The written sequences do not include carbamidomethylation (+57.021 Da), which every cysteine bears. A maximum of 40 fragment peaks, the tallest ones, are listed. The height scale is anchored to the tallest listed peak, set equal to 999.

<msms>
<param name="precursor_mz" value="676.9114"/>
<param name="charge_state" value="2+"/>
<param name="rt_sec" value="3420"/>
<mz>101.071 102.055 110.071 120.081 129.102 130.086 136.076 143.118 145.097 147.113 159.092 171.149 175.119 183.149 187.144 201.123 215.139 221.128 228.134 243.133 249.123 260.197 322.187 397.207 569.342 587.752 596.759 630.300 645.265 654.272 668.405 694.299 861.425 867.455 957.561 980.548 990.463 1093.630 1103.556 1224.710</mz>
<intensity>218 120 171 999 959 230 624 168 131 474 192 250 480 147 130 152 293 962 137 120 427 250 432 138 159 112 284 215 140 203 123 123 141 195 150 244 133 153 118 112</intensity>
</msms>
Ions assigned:
147.113	y1 +K
260.197	y2 +L
957.561	y8
1224.710	y11 +GPL
867.455	b8
980.548	b9 +L
1093.630	b10 +L
129.102	y1-H2O
130.086	y1-NH3
101.071	imm(Q)
102.055	imm(E)
ID: KGPLDVEQLLLK [0.99]
Mods: none | Calculated monoisotopic mass: 1351.8075 Da | Error: +0.6 ppm | From protein: AAA+ ATPase domain-containing protein (PHATRDRAFT_42434, B7FR99) | Organism: Phaeodactylum tricornutum | Neutral mass: 1351.808 Da

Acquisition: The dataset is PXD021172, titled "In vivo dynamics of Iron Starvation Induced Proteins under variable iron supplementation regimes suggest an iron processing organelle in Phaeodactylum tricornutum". Species: Phaeodactylum tricornutum. Recorded for this sample: material: cells. The digestion used trypsin. Data acquired on Q Exactive Plus.